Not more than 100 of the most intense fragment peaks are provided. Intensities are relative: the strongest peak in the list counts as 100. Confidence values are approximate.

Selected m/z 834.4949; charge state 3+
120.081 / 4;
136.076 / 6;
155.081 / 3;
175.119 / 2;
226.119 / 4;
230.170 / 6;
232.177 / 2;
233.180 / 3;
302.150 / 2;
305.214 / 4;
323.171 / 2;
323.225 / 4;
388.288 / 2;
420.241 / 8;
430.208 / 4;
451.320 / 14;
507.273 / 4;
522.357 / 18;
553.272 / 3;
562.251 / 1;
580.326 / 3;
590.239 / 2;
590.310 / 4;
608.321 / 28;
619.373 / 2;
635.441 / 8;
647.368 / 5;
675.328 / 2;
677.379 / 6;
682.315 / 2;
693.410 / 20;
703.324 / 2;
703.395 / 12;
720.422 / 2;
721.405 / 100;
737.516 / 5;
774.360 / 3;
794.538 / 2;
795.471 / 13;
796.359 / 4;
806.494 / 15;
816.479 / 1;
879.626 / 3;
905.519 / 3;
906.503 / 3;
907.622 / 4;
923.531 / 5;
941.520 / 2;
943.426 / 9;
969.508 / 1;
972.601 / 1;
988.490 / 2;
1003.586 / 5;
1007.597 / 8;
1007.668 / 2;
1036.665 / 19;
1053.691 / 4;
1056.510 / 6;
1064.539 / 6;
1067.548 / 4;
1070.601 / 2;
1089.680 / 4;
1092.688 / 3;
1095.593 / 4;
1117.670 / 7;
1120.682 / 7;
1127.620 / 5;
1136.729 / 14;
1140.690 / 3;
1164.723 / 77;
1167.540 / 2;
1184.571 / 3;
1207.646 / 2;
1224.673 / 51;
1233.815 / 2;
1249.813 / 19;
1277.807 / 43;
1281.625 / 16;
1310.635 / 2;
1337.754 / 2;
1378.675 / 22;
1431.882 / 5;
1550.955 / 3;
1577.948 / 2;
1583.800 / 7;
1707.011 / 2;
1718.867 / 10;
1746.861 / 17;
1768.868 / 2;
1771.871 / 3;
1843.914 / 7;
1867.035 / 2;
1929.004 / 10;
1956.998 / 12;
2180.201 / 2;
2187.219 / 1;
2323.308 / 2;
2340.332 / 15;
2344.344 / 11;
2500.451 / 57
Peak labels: 451.320 [y(1)], 522.357 [y(2)], 635.441 [y(3)], 795.471 [y(4)], 923.531 [y(5)], 1070.601 [y(6)], 1127.620 [y(7)], 1224.673 [y(8)], 1337.754 [y(9)], 737.516 [b(1)], 794.538 [b(2)], 907.622 [b(3)], 1036.665 [b(4)], 1164.723 [b(5)], 1277.807 [b(6)], 1431.882 [b(8)], 1707.011 [b(10)], 1867.035 [b(11)], 906.503 [y(5)-17], 1207.646 [y(8)-17], 879.626 [a(3)], 1136.729 [a(5)], 1249.813 [a(6)], 302.150 [internal PGF], 430.208 [internal PGFQ], 590.239 [internal PGFQC(+57.02)], 703.324 [internal PGFQC(+57.02)L], 120.081 [imm F], 305.214 [cleaved tag]
Matches:
1) (+304.21)-K(+304.21)GLEQIPGFQC(+57.02)LAK(+304.21) (confidence 0.99)
Theoretical neutral mass: 2500.4657 Da; Matched intensity: 38%; Species: Rattus norvegicus
Looks chimeric with: (+304.21)-ENVPEDSRPPTGYPLPPQIFNESQYR, 4+, precursor 834.42. Ions: 175.119 [y(1)], 553.272 [y(4)], 647.368 [b(3)], 682.315 [y(5)], 796.359 [y(6)], 943.426 [y(7)], 988.490 [b(6)], 1056.510 [y(8)], 1184.571 [y(9)], 1281.625 [y(10)], 1378.675 [y(11)], 1583.800 [b(12)], 1746.861 [b(13)], 1843.914 [b(14)], 1956.998 [b(15)]

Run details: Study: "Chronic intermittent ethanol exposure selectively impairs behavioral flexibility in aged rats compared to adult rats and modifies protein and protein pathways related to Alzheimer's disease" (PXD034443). Sample species: Rattus norvegicus. Experimental condition: material: hippocampus; time: aged (70 weeks old at start); tmt mix: ethanol gavage and water gavage rats; fraction: 19. Digestion was done with trypsin. Mass spectrometer: Q Exactive HF.